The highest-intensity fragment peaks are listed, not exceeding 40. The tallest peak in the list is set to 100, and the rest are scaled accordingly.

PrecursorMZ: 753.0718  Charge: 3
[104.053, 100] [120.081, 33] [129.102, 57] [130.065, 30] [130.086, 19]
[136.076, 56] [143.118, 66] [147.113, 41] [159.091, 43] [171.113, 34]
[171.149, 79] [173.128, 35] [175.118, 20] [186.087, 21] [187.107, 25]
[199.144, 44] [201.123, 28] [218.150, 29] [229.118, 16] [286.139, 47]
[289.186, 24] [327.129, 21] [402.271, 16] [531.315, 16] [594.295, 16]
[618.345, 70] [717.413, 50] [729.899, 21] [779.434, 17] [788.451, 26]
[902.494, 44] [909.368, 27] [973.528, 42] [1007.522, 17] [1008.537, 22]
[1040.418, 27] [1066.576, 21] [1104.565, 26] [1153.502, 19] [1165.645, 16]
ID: GLDVDSLVVGHVQVNQATHIR
Probability correct: 90%
Monoisotopic mass: 2256.1975 Da
Bond coverage: 7 of 20
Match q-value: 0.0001
Source protein: Large ribosomal subunit protein uL22 (TRIADDRAFT_37007, B3RI23)
Labelled peaks: a2 143.118; b2 171.113; y1 175.118; b3 286.139; y13 2+ 729.899; y14 2+ 779.434; y9 1066.576; y10 1165.645
Likely interfering peptide: VVYGGGC[Carbamidomethyl]SEMLMANAVSELAAK, 3+, precursor 753.03. Ions: y1 147.113; b2 199.144; y2 218.150; y3 289.186; y4 402.271; y5 531.315; y6 618.345; y7 717.413; y8 788.451; y9 902.494; y10 973.528; b10 1040.418; y11 1104.565; b11 1153.502

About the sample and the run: Organism: Trichoplax sp. H2. Experimental condition: material: whole animals. The peptides result from digestion with trypsin. Which instrument and fragmentation? Q Exactive and HCD.